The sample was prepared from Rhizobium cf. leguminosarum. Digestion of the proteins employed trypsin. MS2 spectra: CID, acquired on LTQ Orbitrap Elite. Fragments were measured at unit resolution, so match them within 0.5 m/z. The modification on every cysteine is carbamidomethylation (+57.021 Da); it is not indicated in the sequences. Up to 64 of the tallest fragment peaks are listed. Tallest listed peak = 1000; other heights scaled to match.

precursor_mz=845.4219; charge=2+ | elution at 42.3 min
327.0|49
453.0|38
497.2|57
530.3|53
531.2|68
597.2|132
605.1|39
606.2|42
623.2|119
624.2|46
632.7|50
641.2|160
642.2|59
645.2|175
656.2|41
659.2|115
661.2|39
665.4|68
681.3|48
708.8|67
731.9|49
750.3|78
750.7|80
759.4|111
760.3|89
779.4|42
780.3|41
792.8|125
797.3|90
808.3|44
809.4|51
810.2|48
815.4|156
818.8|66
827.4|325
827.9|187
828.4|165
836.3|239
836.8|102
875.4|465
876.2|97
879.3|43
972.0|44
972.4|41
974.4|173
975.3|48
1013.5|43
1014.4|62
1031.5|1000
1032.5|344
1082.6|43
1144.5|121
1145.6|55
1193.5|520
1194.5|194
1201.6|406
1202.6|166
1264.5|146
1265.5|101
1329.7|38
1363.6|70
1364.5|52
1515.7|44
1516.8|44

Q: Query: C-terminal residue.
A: R, that is, arginine.

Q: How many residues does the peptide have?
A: The peptide has 17 residues.

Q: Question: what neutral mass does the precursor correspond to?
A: In daltons, 1688.829, from (m/z − 1.00728) × 2.

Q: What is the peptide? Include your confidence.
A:
1. ATTSQGLGVDDNGSLVR (0.99)

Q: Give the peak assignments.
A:
- y5, 531.2
- b7-H2O, 641.2
- y6, 645.2
- b7, 659.2
- y13++, 665.4
- y14++, 708.8
- y15-H2O++, 750.3
- y15++, 759.4
- y7, 760.3
- b9-H2O, 797.3
- b9, 815.4
- precursor-H2O++, 836.3
- y8, 875.4
- y8 M+1, 876.2
- y9, 974.4
- y9 M+1, 975.3
- y10-H2O, 1013.5
- y10-NH3, 1014.4
- y10, 1031.5
- y10 M+1, 1032.5
- y11, 1144.5
- y11 M+1, 1145.6
- y12, 1201.6
- y12 M+1, 1202.6
- y13, 1329.7
- b16, 1515.7
- b16 M+1, 1516.8

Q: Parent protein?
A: Pilus assembly protein CpaC (GGI64_001472, A0A7Z0DW04, Rhizobium leguminosarum), residues 167 to 183.

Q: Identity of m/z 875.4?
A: The m/z 875.4 peak is y8, meaning the last 8 residues (DDNGSLVR), charge 1+.